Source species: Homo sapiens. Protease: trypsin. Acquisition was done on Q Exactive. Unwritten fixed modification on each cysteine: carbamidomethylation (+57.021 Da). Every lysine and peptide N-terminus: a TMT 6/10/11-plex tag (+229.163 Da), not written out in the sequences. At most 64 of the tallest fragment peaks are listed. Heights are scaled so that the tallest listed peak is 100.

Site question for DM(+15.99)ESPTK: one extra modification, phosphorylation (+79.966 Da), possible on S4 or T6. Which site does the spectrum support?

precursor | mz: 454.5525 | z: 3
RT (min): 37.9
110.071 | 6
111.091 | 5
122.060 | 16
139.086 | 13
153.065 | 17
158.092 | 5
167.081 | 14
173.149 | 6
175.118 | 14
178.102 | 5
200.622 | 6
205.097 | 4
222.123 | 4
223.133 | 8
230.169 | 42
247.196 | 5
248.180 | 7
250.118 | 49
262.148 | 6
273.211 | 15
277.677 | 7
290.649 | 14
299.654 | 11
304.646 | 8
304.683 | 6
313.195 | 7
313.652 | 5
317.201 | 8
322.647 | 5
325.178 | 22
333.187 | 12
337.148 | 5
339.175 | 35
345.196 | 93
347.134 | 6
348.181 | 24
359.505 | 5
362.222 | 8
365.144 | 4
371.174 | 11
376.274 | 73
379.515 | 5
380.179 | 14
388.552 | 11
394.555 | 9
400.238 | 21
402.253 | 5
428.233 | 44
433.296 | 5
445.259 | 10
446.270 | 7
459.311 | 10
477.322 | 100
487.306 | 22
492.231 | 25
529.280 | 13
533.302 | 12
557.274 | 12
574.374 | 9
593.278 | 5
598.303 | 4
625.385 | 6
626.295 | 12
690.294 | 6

The modified residue is S4: DM(+15.99)ES(+79.97)PTK. Looking at y2 at 477.322 and y3 at 574.374, the match is with S4, not with T6.

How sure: very high, 99%
Interpreted peaks: 230.169 tag ion; 317.201 a1; 345.196 b1; 376.274 y1; 428.233 b2-64; 459.311 y2-18; 477.322 y2; 492.231 b2; 557.274 b3-64; 574.374 y3; 593.278 a3; 690.294 b4-98